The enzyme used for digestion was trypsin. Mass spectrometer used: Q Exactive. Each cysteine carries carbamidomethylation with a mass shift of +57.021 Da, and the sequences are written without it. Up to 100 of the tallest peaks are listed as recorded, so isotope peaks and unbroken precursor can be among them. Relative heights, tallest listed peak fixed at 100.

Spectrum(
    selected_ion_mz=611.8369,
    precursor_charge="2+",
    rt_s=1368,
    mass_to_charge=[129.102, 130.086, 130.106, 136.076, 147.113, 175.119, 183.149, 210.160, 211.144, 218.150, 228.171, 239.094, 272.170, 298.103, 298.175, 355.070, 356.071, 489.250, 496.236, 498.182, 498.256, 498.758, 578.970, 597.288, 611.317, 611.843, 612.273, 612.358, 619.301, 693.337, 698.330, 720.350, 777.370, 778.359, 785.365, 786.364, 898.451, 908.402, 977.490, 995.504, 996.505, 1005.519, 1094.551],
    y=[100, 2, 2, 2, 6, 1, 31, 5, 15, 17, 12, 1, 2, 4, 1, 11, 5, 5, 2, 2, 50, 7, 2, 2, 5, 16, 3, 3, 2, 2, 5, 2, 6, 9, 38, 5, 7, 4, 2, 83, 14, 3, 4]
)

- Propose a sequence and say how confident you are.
  * KVPISTTYDAK, confident

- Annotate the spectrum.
  147.113 (y1 +K), 218.150 (y2 +A), 496.236 (y4 +YD), 597.288 (y5 +T), 698.330 (y6 +T), 785.365 (y7 +S), 898.451 (y8 +I), 995.504 (y9 +P), 498.256 (y9^2), 228.171 (b2 +KV), 1005.519 (b9), 129.102 (y1-18), 130.086 (y1-17), 977.490 (y9-18), 489.250 (y9-18^2), 210.160 (b2-18), 211.144 (b2-17), 298.175 (internal PIS), 136.076 (imm Y), 130.106 (y1-18 13C), 498.758 (y9^2 13C), 786.364 (y7 13C), 996.505 (y9 13C)

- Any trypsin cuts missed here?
  It contains 1, located after K1.